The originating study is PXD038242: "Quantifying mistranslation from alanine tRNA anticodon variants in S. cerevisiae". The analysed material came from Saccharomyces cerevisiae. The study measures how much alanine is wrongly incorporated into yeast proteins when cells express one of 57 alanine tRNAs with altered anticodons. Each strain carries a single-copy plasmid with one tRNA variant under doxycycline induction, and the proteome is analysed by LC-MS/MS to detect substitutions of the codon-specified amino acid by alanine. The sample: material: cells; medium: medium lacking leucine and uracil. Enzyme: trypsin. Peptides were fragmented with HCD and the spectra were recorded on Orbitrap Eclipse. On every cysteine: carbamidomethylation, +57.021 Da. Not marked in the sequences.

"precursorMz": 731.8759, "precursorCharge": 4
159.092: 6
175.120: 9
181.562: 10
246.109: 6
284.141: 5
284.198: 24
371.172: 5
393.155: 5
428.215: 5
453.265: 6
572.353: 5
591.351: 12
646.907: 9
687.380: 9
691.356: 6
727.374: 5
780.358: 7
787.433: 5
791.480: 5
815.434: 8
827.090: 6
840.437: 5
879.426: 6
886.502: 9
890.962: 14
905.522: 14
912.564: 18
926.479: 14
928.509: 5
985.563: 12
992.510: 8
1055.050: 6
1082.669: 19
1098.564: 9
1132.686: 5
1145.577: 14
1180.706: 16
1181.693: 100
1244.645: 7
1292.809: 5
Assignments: 159.092 = imm W | 175.120 = y1 | 246.109 = b3 | 371.172 = int. SPW | 428.215 = b5-18 | 572.353 = y4 | 687.380 = y5 | 691.356 = y11^2 | 727.374 = precursor-18^4 | 815.434 = y6 | 827.090 = y21^3 | 840.437 = y14^2 | 890.962 = y15^2 | 926.479 = y16^2 | 1055.050 = y18^2 | 1098.564 = y19^2 | 1145.577 = y9 | 1244.645 = y10
Proposed sequence: SGTISPWSSK(ac)ATNIAHVCGLQDK(ac)VQR [fairly high, 90%]
Modifications: acetylation on K10 and acetylation on K23
Bond coverage: 14 of 25
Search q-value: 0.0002
Protein's organism: Saccharomyces cerevisiae
Neutral mass: 2923.474 Da
Residues the ladder does not order: S1-T3, I4-S5, P6-W7, S9-K10, N13-A15, C18-L20, K23-Q25